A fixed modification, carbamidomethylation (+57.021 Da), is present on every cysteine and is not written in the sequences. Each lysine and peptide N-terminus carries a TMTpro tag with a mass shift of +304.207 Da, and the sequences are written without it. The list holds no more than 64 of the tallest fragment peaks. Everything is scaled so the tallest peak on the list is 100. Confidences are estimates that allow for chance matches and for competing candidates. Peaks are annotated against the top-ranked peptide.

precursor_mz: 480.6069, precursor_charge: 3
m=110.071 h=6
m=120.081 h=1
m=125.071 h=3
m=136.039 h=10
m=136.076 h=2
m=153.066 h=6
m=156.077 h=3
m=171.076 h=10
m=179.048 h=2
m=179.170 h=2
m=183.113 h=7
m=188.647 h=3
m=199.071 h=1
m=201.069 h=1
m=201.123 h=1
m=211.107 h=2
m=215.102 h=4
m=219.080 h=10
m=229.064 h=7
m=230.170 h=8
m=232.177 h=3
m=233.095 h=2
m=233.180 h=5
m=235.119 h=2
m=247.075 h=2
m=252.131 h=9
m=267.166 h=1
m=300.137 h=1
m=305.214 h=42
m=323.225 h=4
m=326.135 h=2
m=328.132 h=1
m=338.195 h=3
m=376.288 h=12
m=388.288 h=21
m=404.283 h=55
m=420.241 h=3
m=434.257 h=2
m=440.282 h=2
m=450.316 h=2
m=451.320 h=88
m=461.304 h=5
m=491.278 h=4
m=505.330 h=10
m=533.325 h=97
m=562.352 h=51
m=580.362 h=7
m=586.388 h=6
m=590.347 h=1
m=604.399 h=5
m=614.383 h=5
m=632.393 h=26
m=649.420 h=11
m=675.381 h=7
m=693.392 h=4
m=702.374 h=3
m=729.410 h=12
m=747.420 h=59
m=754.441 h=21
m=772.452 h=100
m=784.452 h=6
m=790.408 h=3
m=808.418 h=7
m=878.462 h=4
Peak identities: [(451.320, "y1 +K"), (562.352, "y2 +E(-h2o)"), (693.392, "y3 +M"), (808.418, "y4 +D"), (404.283, "b1 +V"), (533.325, "b2 +E"), (632.393, "b3 +V"), (747.420, "b4 +D"), (878.462, "b5 +M"), (675.381, "y3-H2O"), (338.195, "y3-H2O++"), (790.408, "y4-H2O"), (614.383, "b3-H2O"), (729.410, "b4-H2O"), (376.288, "a1"), (505.330, "a2"), (604.399, "a3"), (215.102, "internal VD"), (219.080, "internal DM-CO"), (247.075, "internal DM"), (305.214, "whole tag")]
Top hit: VEVDME(-h2o)K
Confidence: 90%
Lower-ranked matches: -
Modifications: dehydration on E6
Chemical formula: C51[13C]14H108N10[15N]4O19S
Precursor error: +0.1 ppm
Bond coverage: 6 of 6

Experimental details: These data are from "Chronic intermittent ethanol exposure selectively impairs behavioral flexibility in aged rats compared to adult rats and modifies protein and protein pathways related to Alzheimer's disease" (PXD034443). The biological source of the sample is Rattus norvegicus. Recorded for this sample: material: hippocampus; time: aged (70 weeks old at start); tmt mix: ethanol gavage and water gavage rats; fraction: 20. The protease used was trypsin. Acquired on Q Exactive HF.